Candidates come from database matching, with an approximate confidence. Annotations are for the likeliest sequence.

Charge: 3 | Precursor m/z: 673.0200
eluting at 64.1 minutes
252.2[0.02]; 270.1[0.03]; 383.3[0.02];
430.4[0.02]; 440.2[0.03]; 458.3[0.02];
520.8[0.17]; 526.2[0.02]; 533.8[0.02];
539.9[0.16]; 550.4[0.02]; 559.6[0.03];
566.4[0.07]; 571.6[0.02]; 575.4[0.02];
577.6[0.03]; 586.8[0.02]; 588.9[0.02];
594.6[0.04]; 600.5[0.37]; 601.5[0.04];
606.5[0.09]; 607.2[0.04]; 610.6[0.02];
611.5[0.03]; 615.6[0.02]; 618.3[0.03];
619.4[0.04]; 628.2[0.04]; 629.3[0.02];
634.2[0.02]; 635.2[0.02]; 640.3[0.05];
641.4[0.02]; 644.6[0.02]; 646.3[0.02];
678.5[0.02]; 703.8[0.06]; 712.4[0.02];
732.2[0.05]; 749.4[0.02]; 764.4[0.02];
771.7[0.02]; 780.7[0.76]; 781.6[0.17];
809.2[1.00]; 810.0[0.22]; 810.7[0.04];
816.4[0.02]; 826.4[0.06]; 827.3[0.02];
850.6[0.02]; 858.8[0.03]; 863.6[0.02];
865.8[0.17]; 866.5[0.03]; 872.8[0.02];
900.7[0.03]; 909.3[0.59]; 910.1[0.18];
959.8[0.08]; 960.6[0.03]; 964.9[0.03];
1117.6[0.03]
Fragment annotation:
ion	m/z
y4	550.4
y6 +AQ	749.4
y10 2+	618.3
y14 2+	780.7
y14 3+	520.8
y15 2+ +G	809.2
y15 3+	539.9
y16 2+ +L	865.8
y17 2+ +S	909.3
y17 3+	606.5
y17-H2O 3+	600.5
b3-H2O	270.1
Hits:
- VTSLGPGGLNRDTAQFEVR 99%
Elemental formula: C86H141N27O29
Precursor mass error: -0.3 ppm
Intensity explained: 63%
Cleavages seen: 7 of 18
Source protein: DNA-directed RNA polymerase subunit beta (rpoB, Q5ZZS1)
Position in protein: 513-531
Residues whose order the peaks leave open: V1-T2, P6-L9, N10-T13, A14-Q15, F16-R19

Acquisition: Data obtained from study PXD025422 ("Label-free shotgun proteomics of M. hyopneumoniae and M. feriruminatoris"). The study covers Mesomycoplasma hyopneumoniae 232 and Mycoplasma feriruminatoris. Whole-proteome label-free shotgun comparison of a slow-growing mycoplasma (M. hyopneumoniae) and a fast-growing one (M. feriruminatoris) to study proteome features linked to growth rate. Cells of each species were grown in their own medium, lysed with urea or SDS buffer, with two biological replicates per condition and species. Sample details: strain: 232; material: cells; medium: Hayflick medium without glucose with 0.5% sodium pyruvate; time: 48 h growth. The peptides result from digestion with trypsin. Acquired on LTQ Orbitrap Velos with CID. Fragment masses are of low resolution, good to about 0.5 m/z.